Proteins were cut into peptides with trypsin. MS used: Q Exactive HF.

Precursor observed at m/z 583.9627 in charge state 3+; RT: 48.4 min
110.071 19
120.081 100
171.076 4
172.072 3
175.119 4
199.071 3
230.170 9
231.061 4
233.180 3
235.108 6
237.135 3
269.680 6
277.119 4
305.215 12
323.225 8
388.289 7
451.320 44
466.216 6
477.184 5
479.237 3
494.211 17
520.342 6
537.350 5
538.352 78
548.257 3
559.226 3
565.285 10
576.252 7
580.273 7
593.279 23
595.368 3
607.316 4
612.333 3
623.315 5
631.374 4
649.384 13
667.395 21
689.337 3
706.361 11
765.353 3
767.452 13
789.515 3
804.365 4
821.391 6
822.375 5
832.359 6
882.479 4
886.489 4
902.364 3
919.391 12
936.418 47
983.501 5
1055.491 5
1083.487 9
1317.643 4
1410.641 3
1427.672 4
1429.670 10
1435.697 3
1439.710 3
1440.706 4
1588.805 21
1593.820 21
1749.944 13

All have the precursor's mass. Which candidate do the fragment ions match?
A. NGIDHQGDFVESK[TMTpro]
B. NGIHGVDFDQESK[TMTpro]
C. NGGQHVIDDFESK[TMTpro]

Best fit: C

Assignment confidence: 0.99
Annotation: y1 451.320, y2 538.352, y2^2 269.680, y3 667.395, b2 172.072, b5 494.211, b6 593.279, b7 706.361, b8 821.391, b9 936.418, b10 1083.487, y2-H2O 520.342, y3-H2O 649.384, b5-NH3 477.184, b6-NH3 576.252, b7-NH3 689.337, b8-NH3 804.365, b9-NH3 919.391, a5 466.216, a6 565.285, a10 1055.491, internal DD 231.061, internal HV 237.135, internal FE 277.119, immonium H 110.071, immonium F 120.081, whole tag 305.215